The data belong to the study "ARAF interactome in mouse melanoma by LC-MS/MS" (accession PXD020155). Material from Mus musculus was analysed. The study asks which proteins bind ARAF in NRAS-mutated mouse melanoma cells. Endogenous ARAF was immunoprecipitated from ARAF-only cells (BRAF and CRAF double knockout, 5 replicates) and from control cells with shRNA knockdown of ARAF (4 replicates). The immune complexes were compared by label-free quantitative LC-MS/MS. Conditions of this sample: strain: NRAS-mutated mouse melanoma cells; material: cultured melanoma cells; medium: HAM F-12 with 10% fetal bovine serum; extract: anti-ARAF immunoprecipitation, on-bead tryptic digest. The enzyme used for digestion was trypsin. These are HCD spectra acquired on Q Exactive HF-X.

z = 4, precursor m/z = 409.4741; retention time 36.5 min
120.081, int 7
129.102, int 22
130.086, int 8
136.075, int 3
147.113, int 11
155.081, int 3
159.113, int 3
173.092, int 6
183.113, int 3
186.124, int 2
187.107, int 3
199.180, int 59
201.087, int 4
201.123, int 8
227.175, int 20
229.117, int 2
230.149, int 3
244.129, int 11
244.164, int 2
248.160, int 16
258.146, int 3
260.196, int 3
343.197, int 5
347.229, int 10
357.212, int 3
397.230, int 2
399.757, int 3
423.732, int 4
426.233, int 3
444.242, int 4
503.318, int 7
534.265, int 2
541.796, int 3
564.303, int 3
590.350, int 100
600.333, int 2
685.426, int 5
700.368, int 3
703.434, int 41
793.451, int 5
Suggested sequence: AEVEGKDLPEHAVLK
Reliability: 90%
Modified residues: none | Theoretical neutral mass: 1633.8675 Da | Precursor mass error: -0.1 ppm | Matched intensity: 15% | Bonds covered: 4 of 14 | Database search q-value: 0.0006 | From protein: Heterogeneous nuclear ribonucleoprotein U (Hnrnpu, Q8VEK3) | Species: Mus musculus | Measured neutral mass: 1633.867 Da | Order not fixed by the main ion series: A1-E2, V3-L8, P9-V13
Peaks accounted for: 129.102 (y_1-H2O); 130.086 (y_1-NH3); 147.113 (y_1); 173.092 (a_2); 201.087 (b_2); 260.196 (y_2); 397.230 (y_7++); 793.451 (y_7)